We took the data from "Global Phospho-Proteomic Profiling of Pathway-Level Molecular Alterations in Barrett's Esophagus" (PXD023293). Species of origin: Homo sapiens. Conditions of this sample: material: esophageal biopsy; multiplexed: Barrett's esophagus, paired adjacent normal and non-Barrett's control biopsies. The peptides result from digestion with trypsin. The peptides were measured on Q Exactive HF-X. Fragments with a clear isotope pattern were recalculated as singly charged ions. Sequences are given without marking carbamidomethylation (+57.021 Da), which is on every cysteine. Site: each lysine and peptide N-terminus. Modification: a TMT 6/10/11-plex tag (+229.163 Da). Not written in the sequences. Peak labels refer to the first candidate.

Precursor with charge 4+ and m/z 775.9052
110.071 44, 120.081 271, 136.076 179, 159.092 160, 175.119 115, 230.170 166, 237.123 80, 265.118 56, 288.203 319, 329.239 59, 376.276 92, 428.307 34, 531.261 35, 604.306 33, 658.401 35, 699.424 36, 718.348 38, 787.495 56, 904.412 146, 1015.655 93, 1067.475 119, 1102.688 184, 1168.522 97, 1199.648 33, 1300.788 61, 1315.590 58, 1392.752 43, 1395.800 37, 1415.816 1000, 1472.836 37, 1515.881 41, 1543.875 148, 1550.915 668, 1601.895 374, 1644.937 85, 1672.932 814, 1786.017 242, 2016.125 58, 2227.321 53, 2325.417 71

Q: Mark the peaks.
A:
y1 +R: 175.12
y2 +I: 288.20
y5 +SND: 604.31
y6 +N: 718.35
y8 +EG: 904.41
y9 +Y: 1067.48
y10 +T: 1168.52
y11 +F: 1315.59
b1 +V: 329.24
b2 +V: 428.31
b4 +TE: 658.40
b5 +K: 1015.66
b6 +S: 1102.69
b8 +PT: 1300.79
b9 +D: 1415.82
b10 +W: 1601.90
b11 +A: 1672.93
b12 +L: 1786.02
b14-H2O: 2016.13
a11: 1644.94
int TY-CO: 237.12
int TY: 265.12
Imm-F: 120.08
Imm-Y: 136.08
Imm-W: 159.09
intact tag: 230.17

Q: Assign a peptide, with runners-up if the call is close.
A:
1) VVTEKSPTDWALFTYEGNSNDIR	0.99

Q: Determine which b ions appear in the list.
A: b1, b2, b4, b5, b6, b8, b9, b10, b11 and b12.

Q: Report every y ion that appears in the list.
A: y1, y2, y5, y6, y8, y9, y10 and y11.